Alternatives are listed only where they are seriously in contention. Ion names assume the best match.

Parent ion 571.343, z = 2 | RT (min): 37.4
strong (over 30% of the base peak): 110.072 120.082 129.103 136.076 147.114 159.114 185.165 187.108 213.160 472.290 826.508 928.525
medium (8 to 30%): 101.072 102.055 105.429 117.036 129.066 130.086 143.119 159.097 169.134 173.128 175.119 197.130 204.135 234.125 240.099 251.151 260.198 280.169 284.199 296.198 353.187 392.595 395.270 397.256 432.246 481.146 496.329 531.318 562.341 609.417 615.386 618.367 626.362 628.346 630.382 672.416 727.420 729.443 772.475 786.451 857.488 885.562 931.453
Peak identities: 147.114 = y1+ +K, 260.198 = y2+ +L, 397.256 = y3+ +H, 496.329 = y4+ +V, 609.417 = y5+ +L, 772.475 = y6+ +Y, 885.562 = y7+ +I, 129.103 = y1-H2O+, 130.086 = y1-NH3+, 240.099 = b2-NH3+, 353.187 = b3-NH3+, 628.346 = b5-H2O+, 727.420 = b6-H2O+, 101.072 = a1+, 562.341 = precursor-H2O++, 110.072 = imm H, 136.076 = imm Y
Top candidate: QQIYLVHLK
Confidence: confident
Calculated mass: 1140.6655 Da
Matched intensity: 34%
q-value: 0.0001
Neutral mass: 1140.671 Da

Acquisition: Origin (species): Saccharomyces cerevisiae. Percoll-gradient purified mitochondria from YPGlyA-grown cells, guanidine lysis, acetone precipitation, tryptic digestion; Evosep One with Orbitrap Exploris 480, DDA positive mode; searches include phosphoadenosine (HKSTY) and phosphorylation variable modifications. The sample: material: mitochondria; genotype: wild type; method: Orbitrap Exploris 480, DDA positive mode. Digest: trypsin. The spectra were recorded with HCD fragmentation.